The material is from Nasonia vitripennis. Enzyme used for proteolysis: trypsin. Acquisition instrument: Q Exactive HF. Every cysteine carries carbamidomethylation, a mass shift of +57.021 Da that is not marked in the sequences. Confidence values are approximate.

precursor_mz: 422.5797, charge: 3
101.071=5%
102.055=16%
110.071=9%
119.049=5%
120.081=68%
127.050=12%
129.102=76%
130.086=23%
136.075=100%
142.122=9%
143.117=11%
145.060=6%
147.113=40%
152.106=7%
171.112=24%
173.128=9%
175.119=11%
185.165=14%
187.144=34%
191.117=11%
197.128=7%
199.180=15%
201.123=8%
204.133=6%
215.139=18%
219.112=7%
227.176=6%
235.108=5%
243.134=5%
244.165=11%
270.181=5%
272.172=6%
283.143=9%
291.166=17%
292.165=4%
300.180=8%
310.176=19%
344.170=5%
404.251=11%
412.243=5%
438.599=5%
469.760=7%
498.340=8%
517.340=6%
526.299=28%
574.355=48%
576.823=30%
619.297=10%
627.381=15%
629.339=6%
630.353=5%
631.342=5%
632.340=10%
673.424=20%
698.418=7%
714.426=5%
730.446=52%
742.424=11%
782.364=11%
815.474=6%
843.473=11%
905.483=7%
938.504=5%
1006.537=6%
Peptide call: LTIDRPFIYK
Assignment confidence: very high
Modifications: none
Calculated mass: 1264.7180 Da
Precursor error: -0.5 ppm
Bonds covered: 8 of 9
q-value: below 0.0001
Residues the ladder does not order: P6-F7
Peak assignments:
* 147.113 = y1
* 310.176 = y2
* 412.243 = y6(2+)
* 938.504 = y7
* 469.760 = y7(2+)
* 526.299 = y8(2+)
* 576.823 = y9(2+)
* 215.139 = b2
* 300.180 = b5(2+)
* 843.473 = b7
* 129.102 = y1-H2O
* 130.086 = y1-NH3
* 292.165 = y2-H2O
* 197.128 = b2-H2O
* 187.144 = a2
* 815.474 = a7
* 120.081 = imm(F)
* 136.075 = imm(Y)
Probably co-isolated: LGVGLLSGK (2+, m/z 422.27): b2 171.112, y2 204.133, b3 270.181, y3 291.166, y4 404.251, y6 574.355, y7 673.424, y8 730.446